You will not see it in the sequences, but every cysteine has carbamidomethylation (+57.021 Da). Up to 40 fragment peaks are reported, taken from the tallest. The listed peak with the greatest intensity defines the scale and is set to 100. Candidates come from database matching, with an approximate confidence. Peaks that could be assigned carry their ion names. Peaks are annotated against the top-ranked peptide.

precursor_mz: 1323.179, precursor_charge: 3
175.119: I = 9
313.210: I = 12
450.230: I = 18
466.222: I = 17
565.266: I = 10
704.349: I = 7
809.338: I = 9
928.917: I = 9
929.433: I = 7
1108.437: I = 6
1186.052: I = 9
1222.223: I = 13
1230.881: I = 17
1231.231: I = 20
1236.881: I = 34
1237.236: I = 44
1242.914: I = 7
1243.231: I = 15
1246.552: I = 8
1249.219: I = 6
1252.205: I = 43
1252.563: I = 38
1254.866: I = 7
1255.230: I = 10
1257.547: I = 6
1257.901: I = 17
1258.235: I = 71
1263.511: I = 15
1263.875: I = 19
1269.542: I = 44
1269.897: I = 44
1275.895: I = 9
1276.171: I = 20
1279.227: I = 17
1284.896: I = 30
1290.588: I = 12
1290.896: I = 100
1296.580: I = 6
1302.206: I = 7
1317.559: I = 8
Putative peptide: no peptide assigned

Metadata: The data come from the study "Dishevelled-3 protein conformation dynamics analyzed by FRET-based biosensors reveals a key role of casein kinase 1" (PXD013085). The sample is from Homo sapiens. Sample conditions: strain: HEK293; material: immunoprecipitated FLAG-DVL3 gel band from cells; genotype: FLAG-DVL3 overexpression; extract: TiO2 phosphopeptide enrichment; method: nanoLC-MS/MS DDA HCD, 65 min gradient. Proteins were digested with trypsin. MS/MS fragmentation: HCD.